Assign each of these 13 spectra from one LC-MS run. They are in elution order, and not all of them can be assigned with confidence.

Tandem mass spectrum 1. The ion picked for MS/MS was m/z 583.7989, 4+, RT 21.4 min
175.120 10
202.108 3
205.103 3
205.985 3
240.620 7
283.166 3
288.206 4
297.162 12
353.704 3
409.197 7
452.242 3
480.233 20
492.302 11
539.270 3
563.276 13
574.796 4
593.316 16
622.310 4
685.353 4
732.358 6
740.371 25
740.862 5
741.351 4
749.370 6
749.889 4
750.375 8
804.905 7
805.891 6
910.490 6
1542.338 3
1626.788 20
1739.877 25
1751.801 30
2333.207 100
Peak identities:
175.120	y1
205.103	b3++
240.620	b4++
288.206	y2
297.162	b5++
353.704	b6++
409.197	b3
480.233	b4
593.316	b5
740.371	y12-H2O++
740.862	y12-NH3++
749.370	y12++
804.905	y13-H2O++
1626.788	y13
1739.877	y14
Shortlist:
1. RDHALLEEQSK(me)QQSNEHLR (confidence 25%)
2. RDHALLEEQSKQQSNE(me)HLR (confidence 5%)
3. RDHALLEE(me)QSKQQSNEHLR (confidence 5%)
The doubt is over which residue is modified.
Neutral mass: 2331.166 Da

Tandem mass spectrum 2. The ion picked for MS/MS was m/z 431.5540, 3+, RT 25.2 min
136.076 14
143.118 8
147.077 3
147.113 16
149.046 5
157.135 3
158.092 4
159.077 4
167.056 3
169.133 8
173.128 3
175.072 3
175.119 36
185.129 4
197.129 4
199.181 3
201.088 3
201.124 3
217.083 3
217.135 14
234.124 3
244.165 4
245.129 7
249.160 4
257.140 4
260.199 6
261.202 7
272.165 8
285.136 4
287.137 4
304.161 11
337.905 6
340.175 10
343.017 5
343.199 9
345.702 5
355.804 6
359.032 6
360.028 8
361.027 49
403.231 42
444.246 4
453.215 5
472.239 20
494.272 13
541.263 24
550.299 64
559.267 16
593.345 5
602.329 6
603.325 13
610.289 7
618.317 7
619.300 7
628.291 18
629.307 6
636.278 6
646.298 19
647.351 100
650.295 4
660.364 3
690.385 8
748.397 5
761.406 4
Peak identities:
147.077	int. SS-CO
158.092	y1-NH3
175.072	int. SS
175.119	y1
201.088	int. EA
217.083	int. ES
217.135	int. PF-CO
244.165	a2
245.129	int. PF
272.165	b2
287.137	y2-NH3
304.161	y2
343.199	b3
403.231	y3
444.246	a4
472.239	b4
541.263	b5-H2O
550.299	y4
559.267	b5
628.291	b6-H2O
646.298	b6
647.351	y5
Shortlist:
1. K(me)EAESSPFVER (confidence 85%)
Formula: C56H89N15O20
Bond coverage: 9 of 10
Neutral mass: 1291.640 Da

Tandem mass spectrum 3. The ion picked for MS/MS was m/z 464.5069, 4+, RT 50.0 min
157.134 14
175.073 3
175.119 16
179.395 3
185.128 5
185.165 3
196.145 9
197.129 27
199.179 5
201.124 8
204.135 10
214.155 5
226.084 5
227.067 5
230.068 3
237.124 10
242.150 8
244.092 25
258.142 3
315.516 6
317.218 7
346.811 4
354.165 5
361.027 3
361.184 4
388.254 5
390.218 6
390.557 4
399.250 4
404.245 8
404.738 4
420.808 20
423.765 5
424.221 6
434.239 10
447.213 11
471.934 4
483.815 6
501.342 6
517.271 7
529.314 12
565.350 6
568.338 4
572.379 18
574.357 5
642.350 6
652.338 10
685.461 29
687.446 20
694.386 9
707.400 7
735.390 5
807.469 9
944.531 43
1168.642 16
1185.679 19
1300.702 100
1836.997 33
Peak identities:
157.134	int. AI-CO
175.119	y1
185.128	int. AI
214.155	a2
242.150	b2
244.092	int. DQ
315.516	y7+++
354.165	b3-NH3
404.245	y6++
424.221	b4-H2O
434.239	y10+++
471.934	y11+++
529.314	y8++
565.350	y4
642.350	y10-NH3++
652.338	b6-H2O
694.386	y5
707.400	y11++
807.469	y6
944.531	y7
1168.642	y9-NH3
1185.679	y9
1300.702	y10
Shortlist:
1. QLEAIDQLHLEYAK(me2)R (confidence 85%)
Formula: C83H135N23O25
Bond coverage: 10 of 14
Neutral mass: 1853.998 Da

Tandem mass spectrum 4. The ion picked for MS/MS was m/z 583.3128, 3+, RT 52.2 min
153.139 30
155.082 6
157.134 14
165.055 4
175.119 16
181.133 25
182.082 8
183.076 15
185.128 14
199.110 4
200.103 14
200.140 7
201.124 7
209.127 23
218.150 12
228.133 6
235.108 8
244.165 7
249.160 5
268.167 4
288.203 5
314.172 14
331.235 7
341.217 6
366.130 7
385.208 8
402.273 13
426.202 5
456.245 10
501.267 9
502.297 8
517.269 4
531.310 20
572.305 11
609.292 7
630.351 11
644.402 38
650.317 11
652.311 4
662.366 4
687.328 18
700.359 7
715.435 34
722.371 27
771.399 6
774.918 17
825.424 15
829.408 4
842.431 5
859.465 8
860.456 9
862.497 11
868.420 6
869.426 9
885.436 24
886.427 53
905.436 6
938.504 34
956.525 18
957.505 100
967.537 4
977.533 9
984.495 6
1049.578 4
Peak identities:
183.076	b2-NH3
200.103	b2
200.140	y2-H2O
201.124	y2-NH3
218.150	y2
314.172	int. AIE
331.235	y3
385.208	int. AIEA
402.273	y4
501.267	int. QTK(me)E
531.310	y5
572.305	b5
644.402	y6
700.359	b6
715.435	y7
771.399	b7
774.918	y14++
862.497	y8
868.420	b8-H2O
886.427	b8
977.533	y9
Shortlist:
1. AQTK(me)EQADFAIEALAK (confidence 55%)
2. AQTK(me)EQADFALEALAK (confidence 25%)
3. AQTKE(me)QADFALEALAK (confidence 5%)
Neutral mass: 1746.917 Da

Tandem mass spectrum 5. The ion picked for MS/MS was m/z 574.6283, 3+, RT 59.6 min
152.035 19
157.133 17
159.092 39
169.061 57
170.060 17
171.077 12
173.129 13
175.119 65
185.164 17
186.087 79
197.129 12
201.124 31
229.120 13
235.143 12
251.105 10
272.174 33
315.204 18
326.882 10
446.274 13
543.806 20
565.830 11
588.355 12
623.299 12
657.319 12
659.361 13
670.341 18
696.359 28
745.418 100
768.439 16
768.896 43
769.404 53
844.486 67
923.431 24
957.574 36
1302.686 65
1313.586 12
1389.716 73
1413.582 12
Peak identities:
169.061	b2-NH3
175.119	y1
186.087	b2
201.124	int. EV-CO
229.120	int. EV
446.274	y3
543.806	y9++
745.418	y6
768.896	y13++
769.404	y13++ isotope
844.486	y7
957.574	y8
1302.686	y11
1389.716	y12
Shortlist:
1. GQFSTDELVAEVEK(me)R (confidence 70%)
2. GQFSTDELVAEVE(me)KR (confidence 15%)
The doubt is over which residue is modified.
Neutral mass: 1720.863 Da

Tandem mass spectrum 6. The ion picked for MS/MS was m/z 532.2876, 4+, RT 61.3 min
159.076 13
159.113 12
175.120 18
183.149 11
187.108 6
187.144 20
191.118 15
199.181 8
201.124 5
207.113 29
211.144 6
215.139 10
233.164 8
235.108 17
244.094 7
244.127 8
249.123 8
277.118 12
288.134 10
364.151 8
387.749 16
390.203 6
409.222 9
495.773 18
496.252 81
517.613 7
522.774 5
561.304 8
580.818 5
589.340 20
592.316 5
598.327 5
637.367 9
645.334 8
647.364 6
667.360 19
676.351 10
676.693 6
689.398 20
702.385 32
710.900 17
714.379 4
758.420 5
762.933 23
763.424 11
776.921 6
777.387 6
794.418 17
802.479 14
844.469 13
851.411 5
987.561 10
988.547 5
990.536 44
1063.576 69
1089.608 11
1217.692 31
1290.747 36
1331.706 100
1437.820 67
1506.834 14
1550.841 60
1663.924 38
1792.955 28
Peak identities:
159.113	a2
175.120	y1
187.108	b2
364.151	int. SFE
390.203	int. FEL
495.773	y8++
517.613	y13+++
598.327	y15+++
676.351	y17+++
702.385	y12++
794.418	b7
990.536	y8
1063.576	parent++
1089.608	y9
1217.692	y10
1550.841	y13
1663.924	y14
1792.955	y15
Shortlist:
1. VSFELFADKVPK(me)TAE(me)NFR (confidence 80%)
Neutral mass: 2125.121 Da

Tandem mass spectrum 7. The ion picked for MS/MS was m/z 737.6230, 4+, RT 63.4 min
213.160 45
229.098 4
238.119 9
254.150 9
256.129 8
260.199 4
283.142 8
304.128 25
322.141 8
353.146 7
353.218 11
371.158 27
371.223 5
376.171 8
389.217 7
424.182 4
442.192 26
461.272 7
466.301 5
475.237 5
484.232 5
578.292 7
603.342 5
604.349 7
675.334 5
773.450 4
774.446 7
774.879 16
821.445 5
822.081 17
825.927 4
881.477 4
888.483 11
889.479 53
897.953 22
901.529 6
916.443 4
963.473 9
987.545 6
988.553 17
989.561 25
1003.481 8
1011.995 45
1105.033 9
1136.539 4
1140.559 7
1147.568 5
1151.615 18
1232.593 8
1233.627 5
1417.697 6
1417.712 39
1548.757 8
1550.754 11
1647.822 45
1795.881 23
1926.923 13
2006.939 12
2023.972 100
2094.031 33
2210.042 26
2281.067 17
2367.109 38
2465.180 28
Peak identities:
213.160	b2
238.119	int. SAP-H2O
256.129	int. SAP
260.199	y2
371.158	int. PSAD
376.171	int. PMF
442.192	int. PSADA
461.272	y4
466.301	b5-H2O
475.237	int. PMFV
774.879	y13++
881.477	y7
897.953	y15++
963.473	y16++
1003.481	y17-NH3++
1011.995	y17++
1105.033	y19++
1140.559	y20++
1147.568	y9
1232.593	y22++
1417.712	y12
1548.757	y13
1647.822	y14
2094.031	y18
2367.109	y21
Shortlist:
1. VIISAPSADAPMFVMGVNHEK(me)YDNSLK (confidence 75%)
2. VIISAPSADAPMFVMGVNHEKYD(me)NSLK (confidence 10%)
The doubt is over which residue is modified.
Neutral mass: 2946.463 Da

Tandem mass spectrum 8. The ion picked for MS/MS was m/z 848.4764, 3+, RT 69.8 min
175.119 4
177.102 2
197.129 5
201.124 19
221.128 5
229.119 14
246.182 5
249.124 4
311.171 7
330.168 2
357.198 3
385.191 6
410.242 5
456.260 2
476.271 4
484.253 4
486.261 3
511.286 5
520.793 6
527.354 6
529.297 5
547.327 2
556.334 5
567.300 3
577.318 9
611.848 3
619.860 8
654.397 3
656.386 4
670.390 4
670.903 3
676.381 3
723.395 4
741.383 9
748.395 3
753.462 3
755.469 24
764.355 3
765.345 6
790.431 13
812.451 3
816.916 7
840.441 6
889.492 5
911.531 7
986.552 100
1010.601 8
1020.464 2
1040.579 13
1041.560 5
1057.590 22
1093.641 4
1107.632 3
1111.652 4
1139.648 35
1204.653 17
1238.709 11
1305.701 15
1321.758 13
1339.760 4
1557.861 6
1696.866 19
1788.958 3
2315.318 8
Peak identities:
197.129	int. PV
201.124	a2
221.128	int. TF-CO
229.119	b2
246.182	y2
249.124	int. TF
311.171	int. PVN
330.168	b3
385.191	int. PGMV
410.242	int. PVNV
476.271	y4
486.261	b5
511.286	int. PVNVT
520.793	b10++
529.297	y10++
577.318	y5
619.860	b12++
670.390	b13++
676.381	y6
755.469	b7
790.431	y7
889.492	y8
986.552	y9
1040.579	b10
1057.590	y10
1107.632	y21++
1111.652	a11
1139.648	b11
1204.653	y11
1238.709	b12
1305.701	y12
1321.758	b13-H2O
1339.760	b13
1557.861	b15
1788.958	y17
2315.318	y22
Shortlist:
1. VETGVLK(me2)PGMVVTFAPVNVTTEVK (confidence 85%)
Formula: C116H195N27O34S
Bond coverage: 16 of 23
Neutral mass: 2542.407 Da

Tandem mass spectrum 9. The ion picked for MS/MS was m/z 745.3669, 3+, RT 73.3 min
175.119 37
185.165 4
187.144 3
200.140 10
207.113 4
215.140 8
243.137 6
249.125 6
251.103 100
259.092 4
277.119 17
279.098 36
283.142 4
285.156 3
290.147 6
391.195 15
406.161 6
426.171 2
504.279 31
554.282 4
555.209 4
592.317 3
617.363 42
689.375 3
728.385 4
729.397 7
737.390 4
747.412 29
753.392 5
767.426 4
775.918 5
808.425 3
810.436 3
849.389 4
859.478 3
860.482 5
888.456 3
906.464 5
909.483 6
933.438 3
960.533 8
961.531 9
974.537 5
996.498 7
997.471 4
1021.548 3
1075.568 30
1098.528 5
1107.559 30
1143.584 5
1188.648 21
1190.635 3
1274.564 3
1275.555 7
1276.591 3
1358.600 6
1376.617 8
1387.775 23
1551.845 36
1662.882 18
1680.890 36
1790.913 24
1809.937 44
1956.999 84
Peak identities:
175.119	y1
187.144	int. TI-CO
200.140	int. GK(me)
215.140	int. TI
243.137	int. IE
249.125	int. FE-CO
251.103	a2
259.092	int. EE
277.119	int. FE
279.098	b2
290.147	y2
391.195	y3
406.161	int. FEE
426.171	b3
504.279	y4
555.209	b4
617.363	y5
728.385	y6-H2O
767.426	y13-NH3++
775.918	y13++
859.478	y7
960.533	y8
961.531	y8 isotope
1075.568	y9
1188.648	y10
1274.564	b10
1358.600	b11-NH3
1387.775	y12
1662.882	y14-NH3
1790.913	y15-H2O
Shortlist:
1. DYFEEYGK(me)IDTIEIITDR (confidence 85%)
Formula: C101H152N22O35
Bond coverage: 14 of 17
Neutral mass: 2233.079 Da

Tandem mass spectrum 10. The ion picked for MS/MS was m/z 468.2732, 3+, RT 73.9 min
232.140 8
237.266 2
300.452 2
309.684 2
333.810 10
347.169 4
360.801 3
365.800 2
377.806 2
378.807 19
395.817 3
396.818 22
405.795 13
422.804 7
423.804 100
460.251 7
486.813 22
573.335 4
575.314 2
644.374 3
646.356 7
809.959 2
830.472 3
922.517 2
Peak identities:
232.140	y2
347.169	y3
460.251	y4
573.335	y5
575.314	b5
644.374	y6
646.356	b6
830.472	b8
Shortlist:
1. GK(me)DFLALALLDGR (confidence 70%)
2. GKD(me)FLALALLDGR (confidence 10%)
The doubt is over which residue is modified.
Neutral mass: 1401.798 Da

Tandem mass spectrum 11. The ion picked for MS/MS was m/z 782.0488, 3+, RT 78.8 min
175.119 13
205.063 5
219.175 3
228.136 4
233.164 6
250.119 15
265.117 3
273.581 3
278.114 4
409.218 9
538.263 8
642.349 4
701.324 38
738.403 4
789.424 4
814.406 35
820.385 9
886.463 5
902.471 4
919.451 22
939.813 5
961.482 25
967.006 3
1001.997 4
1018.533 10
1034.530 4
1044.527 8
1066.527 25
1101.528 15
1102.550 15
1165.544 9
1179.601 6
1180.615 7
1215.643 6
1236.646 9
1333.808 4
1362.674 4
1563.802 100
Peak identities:
175.119	y1
205.063	int. GM(ox)
250.119	a2
278.114	b2
409.218	y3
538.263	y4
701.324	y5
814.406	y6
820.385	b7
919.451	b8
961.482	y7
1066.527	b9
1165.544	y9
1179.601	b10
1236.646	b11
Shortlist:
1. NYAE(me)AK(me)DVFLGM(ox)FLYEYAR (confidence 45%)
2. NYAEAK(me)D(me)VFLGM(ox)FLYEYAR (confidence 35%)
3. NYAE(me)AKD(me)VFLGM(ox)FLYEYAR (confidence 5%)
The doubt is over which residue is modified.
Neutral mass: 2343.125 Da

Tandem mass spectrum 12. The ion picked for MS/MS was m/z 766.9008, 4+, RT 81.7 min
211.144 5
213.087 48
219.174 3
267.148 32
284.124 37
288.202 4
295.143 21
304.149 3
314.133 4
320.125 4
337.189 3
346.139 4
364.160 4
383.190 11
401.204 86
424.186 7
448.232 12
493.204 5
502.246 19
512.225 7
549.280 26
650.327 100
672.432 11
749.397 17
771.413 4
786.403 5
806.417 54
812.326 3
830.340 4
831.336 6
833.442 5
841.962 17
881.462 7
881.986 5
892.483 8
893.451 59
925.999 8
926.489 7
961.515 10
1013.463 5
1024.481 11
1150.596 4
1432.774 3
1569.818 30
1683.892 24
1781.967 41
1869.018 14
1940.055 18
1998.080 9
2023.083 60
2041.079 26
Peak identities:
288.202	y2
320.125	int. TMS
401.204	int. TTPT
448.232	y3
549.280	y4
650.327	y5
672.432	b6
749.397	y6
806.417	y7
833.442	b15-NH3++
841.962	b15++
893.451	y8
925.999	b17-H2O++
926.489	b17-NH3++
961.515	b18-H2O++
1024.481	y9
1432.774	b13
1569.818	b14
1781.967	b16
1869.018	b17
1940.055	b18
2023.083	b19-H2O
2041.079	b19
Shortlist:
1. TLK(me)LTTPTYGDLNHLVSATMSGVTTC(cam)LR (confidence 75%)
Neutral mass: 3063.574 Da

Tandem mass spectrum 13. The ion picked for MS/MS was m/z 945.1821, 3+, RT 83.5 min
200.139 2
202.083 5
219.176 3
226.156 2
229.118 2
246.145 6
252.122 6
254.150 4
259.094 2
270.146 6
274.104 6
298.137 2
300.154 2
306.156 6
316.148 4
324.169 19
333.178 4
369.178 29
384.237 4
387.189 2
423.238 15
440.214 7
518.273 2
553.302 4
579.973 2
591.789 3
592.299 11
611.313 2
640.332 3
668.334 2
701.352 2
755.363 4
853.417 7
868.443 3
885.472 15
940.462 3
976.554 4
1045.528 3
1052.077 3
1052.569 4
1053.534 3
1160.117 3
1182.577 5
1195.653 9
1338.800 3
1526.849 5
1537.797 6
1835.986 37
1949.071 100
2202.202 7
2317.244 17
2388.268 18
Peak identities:
200.139	int. GK(me)
202.083	int. SN
229.118	y2-NH3
246.145	y2
254.150	int. PGV
300.154	int. LEG
306.156	b6++
316.148	y3-NH3
324.169	b3
333.178	y3
369.178	int. PGVD
387.189	int. DALS
423.238	b4
440.214	int. PGVDA
518.273	b12-H2O++
553.302	int. PGVDAL
591.789	b13++
611.313	b6
668.334	b7
853.417	b10
868.443	y9-NH3
885.472	y9
940.462	b11
1052.077	b22++
1052.569	b22++ isotope
1053.534	b12
1182.577	b13
1537.797	b16
1835.986	b19
1949.071	b20
2202.202	b23
2317.244	b24
2388.268	b25
Shortlist:
1. VSHVSTGGGASLELLEGK(me)VLPGVDALSNI (confidence 80%)
Neutral mass: 2832.524 Da

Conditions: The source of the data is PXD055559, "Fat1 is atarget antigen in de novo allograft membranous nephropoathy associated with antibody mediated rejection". Material from Homo sapiens was analysed. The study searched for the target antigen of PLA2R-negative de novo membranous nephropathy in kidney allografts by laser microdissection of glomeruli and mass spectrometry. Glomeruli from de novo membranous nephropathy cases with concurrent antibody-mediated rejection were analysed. Sample conditions: material: kidney allograft glomeruli (laser-microdissected, FFPE). Digested with trypsin. The instrument was Q Exactive.